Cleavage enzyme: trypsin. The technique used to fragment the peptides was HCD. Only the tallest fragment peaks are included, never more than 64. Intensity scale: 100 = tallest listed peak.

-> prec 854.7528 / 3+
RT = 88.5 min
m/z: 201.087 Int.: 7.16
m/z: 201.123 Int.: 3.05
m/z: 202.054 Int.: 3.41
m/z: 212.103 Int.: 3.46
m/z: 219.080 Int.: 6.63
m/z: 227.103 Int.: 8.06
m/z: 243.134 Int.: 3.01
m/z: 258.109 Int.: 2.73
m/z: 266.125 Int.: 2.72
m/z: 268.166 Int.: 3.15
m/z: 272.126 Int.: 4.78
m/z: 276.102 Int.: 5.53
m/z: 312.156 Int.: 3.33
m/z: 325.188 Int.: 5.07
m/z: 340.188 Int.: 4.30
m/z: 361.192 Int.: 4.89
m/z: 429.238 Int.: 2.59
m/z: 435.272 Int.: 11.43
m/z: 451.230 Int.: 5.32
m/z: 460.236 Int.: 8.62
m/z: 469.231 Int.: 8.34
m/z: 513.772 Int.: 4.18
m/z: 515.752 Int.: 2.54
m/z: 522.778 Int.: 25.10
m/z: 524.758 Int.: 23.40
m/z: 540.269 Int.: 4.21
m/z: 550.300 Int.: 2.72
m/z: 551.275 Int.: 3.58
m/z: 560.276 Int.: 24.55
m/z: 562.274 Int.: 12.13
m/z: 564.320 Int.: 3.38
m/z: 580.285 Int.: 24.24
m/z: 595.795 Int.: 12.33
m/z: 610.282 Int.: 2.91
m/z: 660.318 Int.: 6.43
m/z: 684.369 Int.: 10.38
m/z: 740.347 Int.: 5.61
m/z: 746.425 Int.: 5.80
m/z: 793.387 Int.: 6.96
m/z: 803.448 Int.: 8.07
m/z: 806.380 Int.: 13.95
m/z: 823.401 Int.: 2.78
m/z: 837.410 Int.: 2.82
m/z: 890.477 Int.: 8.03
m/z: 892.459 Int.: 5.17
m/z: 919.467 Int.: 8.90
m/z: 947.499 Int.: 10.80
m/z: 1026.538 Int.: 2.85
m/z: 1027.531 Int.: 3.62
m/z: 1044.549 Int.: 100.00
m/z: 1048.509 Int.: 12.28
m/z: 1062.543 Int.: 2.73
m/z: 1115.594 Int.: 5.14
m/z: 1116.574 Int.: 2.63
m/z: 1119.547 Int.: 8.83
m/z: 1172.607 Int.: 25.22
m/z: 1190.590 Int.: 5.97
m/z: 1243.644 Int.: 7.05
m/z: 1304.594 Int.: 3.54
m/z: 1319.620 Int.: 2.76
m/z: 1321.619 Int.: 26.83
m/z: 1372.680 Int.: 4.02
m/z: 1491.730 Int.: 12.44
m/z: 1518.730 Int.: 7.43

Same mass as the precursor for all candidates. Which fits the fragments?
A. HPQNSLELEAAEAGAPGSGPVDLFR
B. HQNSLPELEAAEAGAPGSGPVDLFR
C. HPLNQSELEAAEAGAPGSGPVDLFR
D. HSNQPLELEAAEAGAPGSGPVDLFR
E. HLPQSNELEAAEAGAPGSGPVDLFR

HQNSLPELEAAEAGAPGSGPVDLFR, listed as B.

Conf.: 0.90
Interpreted peaks:
  435.272 y3+
  550.300 y4+
  325.188 y5++
  746.425 y6+
  803.448 y7+
  890.477 y8+
  947.499 y9+
  1044.549 y10+
  522.778 y10++
  1115.594 y11+
  1172.607 y12+
  1243.644 y13+
  1372.680 y14+
  266.125 b2+
  580.285 b5+
  806.380 b7+
  919.467 b8+
  460.236 b8++
  1048.509 b9+
  524.758 b9++
  1119.547 b10+
  560.276 b10++
  1190.590 b11+
  595.795 b11++
  1319.620 b12+
  660.318 b12++
  1518.730 b15+
  1026.538 y10-H2O+
  1027.531 y10-NH3+
  513.772 y10-H2O++
  562.274 b5-H2O+
  451.230 b8-H2O++
  515.752 b9-H2O++
  551.275 b10-H2O++
  201.087 int EA
  201.123 int SL
  227.103 int PE
  243.134 int EL
  258.109 int EAG
  272.126 int EAA
  312.156 int PVD
  340.188 int LPE
  469.231 int PELE
  540.269 int PELEA